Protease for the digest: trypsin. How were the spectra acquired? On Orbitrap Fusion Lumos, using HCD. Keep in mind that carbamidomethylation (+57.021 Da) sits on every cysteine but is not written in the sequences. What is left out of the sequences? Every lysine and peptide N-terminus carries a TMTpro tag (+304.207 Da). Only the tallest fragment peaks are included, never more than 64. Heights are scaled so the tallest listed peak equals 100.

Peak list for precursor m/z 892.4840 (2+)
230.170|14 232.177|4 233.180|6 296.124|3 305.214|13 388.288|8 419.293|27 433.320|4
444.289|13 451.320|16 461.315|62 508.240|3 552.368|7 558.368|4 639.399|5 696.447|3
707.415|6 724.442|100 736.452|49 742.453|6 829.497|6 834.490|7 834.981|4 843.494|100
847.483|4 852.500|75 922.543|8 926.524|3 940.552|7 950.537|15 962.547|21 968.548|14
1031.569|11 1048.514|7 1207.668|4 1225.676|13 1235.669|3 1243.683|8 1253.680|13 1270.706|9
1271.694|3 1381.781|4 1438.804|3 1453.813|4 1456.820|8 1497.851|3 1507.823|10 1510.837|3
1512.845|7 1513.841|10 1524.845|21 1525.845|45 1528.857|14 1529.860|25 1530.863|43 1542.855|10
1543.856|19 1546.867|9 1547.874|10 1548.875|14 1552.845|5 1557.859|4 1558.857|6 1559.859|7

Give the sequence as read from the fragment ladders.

The neutral mass calculated from the precursor m/z 892.4840 and charge 2+ is 1782.953 Da.

Beginning at water plus a proton (19.018), read the y ions from the C-terminus:
y1 451.320: +432.302 = K(+304.21)
y2 552.368: +101.048 = T
y3 639.399: +87.031 = S
y4 736.452: +97.053 = P
y6 962.547: +226.095 = tentatively E + P, order unknown
Subtract the last y ion from the whole peptide (MH+): 821.41 = a gap, not read here

b series, N-terminal residue first, counted from a proton (1.007):
b1 461.315: +460.308 = R with the terminal +304.21
b2 558.368: +97.053 = P
b? 1048.514: +490.146 = a gap, not read here

Across the two ladders, b 558.368 to the complement of y 962.547: 264.05 = a gap, not read here

From these steps alone: RP[264.05 Da][226.095 Da]PSTK.

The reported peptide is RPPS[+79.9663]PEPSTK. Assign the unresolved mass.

- PS[+79.9663]: calculated 264.051, observed 264.05
- PE: calculated 226.095, observed 226.095
Total: 1782.953 Da calculated, 1782.953 Da from the precursor.

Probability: 99%
Fragment assignments:
451.320,y1
552.368,y2
639.399,y3
736.452,y4
962.547,y6
461.315,b1
558.368,b2
1048.514,b6
847.483,y5-H2O
1031.569,y7-H3PO4
1225.676,y9-H3PO4
724.442,b4-H3PO4
950.537,b6-H3PO4
1235.669,b9-H3PO4
433.320,a1
843.494,prec-H3PO4^2
305.214,cleaved tag